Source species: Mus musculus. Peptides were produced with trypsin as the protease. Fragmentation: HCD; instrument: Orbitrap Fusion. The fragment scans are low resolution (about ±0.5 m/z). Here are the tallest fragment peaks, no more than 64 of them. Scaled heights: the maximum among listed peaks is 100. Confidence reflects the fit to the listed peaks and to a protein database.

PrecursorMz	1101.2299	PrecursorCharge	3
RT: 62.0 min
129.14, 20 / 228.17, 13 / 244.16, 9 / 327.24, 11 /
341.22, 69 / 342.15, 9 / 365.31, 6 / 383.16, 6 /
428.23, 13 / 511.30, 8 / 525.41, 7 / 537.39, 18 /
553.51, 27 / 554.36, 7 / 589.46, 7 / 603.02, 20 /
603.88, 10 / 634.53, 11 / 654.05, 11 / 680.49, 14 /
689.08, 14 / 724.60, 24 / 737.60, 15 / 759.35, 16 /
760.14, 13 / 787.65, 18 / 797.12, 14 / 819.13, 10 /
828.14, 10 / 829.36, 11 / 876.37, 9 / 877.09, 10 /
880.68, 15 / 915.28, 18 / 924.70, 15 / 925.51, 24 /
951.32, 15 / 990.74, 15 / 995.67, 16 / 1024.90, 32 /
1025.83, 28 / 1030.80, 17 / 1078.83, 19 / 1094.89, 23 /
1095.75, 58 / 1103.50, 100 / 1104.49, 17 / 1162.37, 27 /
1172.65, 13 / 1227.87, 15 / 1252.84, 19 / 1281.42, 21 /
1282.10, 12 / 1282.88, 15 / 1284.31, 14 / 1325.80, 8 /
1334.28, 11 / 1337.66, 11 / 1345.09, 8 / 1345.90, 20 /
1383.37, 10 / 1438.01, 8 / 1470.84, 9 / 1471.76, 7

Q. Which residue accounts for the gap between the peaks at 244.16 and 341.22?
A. They sit 97.06 apart, and that matches proline (P) (residue mass 97.05).

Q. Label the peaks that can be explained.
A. 244.16 -> y2 +PK, 341.22 -> y3 +P, 537.39 -> y5 +PV, 1078.83 -> y10, 1438.01 -> y13 +DED, 915.28 -> y16^2 +YDL, 228.17 -> b2 +IN, 327.24 -> b3 +V, 737.60 -> b13^2, 876.37 -> b15^2 +YD, 1227.87 -> b21^2, 1284.31 -> b22^2 +I, 1383.37 -> b24^2 +VV, 129.14 -> y1-18, 1103.50 -> b19-18^2, 819.13 -> b14^2 or b21^3, 990.74 -> b17^2 or b9

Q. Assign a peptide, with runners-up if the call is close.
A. INVVNNHQAKQNLYDLDEDDDIVVPVPPK, probability 99%

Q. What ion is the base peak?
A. Ion b19-18^2 is the peak at m/z 1103.50: the first 19 residues (INVVNNHQAKQNLYDLDED), charge 2+ after loss of water.